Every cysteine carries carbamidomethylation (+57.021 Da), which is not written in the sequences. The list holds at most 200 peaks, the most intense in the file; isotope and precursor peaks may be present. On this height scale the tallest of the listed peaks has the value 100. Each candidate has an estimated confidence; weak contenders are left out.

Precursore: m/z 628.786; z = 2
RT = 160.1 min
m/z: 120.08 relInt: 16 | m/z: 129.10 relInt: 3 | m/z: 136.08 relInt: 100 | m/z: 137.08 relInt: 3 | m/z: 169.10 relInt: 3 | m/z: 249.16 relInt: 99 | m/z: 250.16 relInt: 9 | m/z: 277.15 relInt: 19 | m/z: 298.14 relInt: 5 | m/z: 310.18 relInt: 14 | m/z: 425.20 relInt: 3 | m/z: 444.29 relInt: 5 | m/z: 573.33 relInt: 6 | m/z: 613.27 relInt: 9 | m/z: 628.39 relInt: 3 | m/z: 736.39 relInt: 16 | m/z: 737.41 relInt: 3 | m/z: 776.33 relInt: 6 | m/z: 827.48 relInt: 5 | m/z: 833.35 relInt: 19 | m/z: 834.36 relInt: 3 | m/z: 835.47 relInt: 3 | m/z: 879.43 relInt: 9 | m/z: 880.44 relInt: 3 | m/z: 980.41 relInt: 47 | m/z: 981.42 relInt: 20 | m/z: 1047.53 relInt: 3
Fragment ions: 120.08 [imm F], 129.10 [y1-H2O], 136.08 [imm Y], 137.08 [imm Y 13C], 249.16 [a2], 250.16 [a2 13C], 277.15 [b2], 310.18 [y2], 425.20 [y3], 613.27 [y5], 776.33 [y6], 833.35 [y7], 834.36 [y7 13C], 980.41 [y8], 981.42 [y8 13C]
Match: YIFGYGMDYK
Certainty: 99%
Competing matches: n/a
Calculated mass: 1255.5583 Da | Intensity explained: 85% | Bonds covered: 6 of 9 | Protein's organism: Pseudomonas putida | Residues whose order the peaks leave open: Y1-I2, G6-M7, Y9-K10

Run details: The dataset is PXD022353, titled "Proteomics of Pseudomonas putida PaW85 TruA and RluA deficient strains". Origin (species): Pseudomonas putida KT2440. Conditions of this sample: strain: PaW85 (KT2440 isogenic); material: whole cells; genotype: rluA deletion; medium: M9 glucose + casamino acids; time: mid-log phase. Cleaved with trypsin. Acquired on LTQ Orbitrap XL.